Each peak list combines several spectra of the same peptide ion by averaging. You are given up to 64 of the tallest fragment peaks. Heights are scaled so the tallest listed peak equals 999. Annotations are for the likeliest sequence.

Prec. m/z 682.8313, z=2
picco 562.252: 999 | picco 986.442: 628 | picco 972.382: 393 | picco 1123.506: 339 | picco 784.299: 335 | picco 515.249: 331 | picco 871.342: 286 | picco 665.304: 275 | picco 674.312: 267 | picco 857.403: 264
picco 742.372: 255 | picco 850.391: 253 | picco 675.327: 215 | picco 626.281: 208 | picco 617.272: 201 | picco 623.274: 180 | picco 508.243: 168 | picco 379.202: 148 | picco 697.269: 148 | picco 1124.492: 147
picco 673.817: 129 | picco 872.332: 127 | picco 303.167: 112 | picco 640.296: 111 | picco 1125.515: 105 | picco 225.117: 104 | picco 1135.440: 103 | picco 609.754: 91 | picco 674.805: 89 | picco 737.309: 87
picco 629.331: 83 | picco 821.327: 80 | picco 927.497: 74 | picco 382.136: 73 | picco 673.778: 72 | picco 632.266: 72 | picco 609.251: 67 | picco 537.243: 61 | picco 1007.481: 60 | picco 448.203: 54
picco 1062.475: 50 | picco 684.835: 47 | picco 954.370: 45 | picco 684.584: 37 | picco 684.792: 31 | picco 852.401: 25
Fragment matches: y10^2 (562.252), y9 (986.442), y10 (1123.506), y5 (515.249), precursor-NH3^2 (674.312), y8 (857.403), y7 (742.372), b7 (850.391), y11^2 (626.281), y11-H2O^2 (617.272), b5 (623.274), b4 (508.243), b3 (379.202), y10 iso1 (1124.492), precursor-H2O^2 (673.817), y3 (303.167), b2-NH3 (225.117), precursor-NH3^2 iso1 (674.805), b6 (737.309), internal HED (382.136), b9 (1062.475)
Leading candidate: LQHEDNLPDGAR (confident, 99%)
PTMs: none
Chemical formula: C56H89N19O21
Calculated monoisotopic mass: 1363.6480 Da
Intensity explained: 63%
Backbone bonds with an ion: 8 of 11

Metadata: This one is from Zea mays. Fragment ions were generated by CID.